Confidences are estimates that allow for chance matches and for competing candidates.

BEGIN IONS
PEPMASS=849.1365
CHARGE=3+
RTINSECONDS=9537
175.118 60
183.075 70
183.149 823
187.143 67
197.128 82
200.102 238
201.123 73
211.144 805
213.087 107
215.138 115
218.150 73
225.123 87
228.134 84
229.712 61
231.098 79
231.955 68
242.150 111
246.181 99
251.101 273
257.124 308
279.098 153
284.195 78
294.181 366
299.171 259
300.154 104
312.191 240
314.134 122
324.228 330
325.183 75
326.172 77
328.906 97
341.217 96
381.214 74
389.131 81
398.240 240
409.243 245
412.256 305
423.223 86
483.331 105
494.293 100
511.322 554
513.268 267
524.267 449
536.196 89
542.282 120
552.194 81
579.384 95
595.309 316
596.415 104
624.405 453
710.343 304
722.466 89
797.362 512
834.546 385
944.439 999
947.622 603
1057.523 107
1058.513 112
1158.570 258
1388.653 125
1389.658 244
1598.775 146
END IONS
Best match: LGIQVLPLLPITETLFSDADYVK
Match confidence: confident
Other contenders: none close
Modified residues: none
Elemental formula: C120H193N25O35
Precursor error: -8.4 ppm
Intensity explained: 80%
Bond coverage: 16 of 22
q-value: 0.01
Precursor neutral mass: 2544.388 Da
Matched peaks:
m/z 183.149: int. LP-CO
m/z 187.143: int. IT-CO
m/z 197.128: int. IT-H2O
m/z 211.144: int. LP
m/z 213.087: int. TE-H2O
m/z 215.138: int. IT
m/z 228.134: int. QV
m/z 231.098: int. TE
m/z 242.150: int. IQ
m/z 246.181: y2
m/z 251.101: int. DY-CO
m/z 279.098: int. DY
m/z 284.195: b3
m/z 294.181: int. PIT-H2O
m/z 299.171: int. GIQ
m/z 312.191: int. PIT
m/z 324.228: int. LPL
m/z 341.217: int. IQV
m/z 389.131: int. SDAD
m/z 398.240: int. GIQV
m/z 409.243: y3
m/z 412.256: b4
m/z 483.331: a5
m/z 494.293: b5-NH3
m/z 511.322: b5
m/z 524.267: y4
m/z 542.282: int. PITET
m/z 595.309: y5
m/z 596.415: a6
m/z 624.405: b6
m/z 710.343: y6
m/z 797.362: y7
m/z 834.546: b8
m/z 944.439: y8
m/z 947.622: b9
m/z 1057.523: y9
m/z 1158.570: y10
m/z 1388.653: y12
m/z 1598.775: y14

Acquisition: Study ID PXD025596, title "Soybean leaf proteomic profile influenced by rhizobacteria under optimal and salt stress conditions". The material is from Glycine max. Digest: trypsin. Note that the instrument was Q Exactive HF.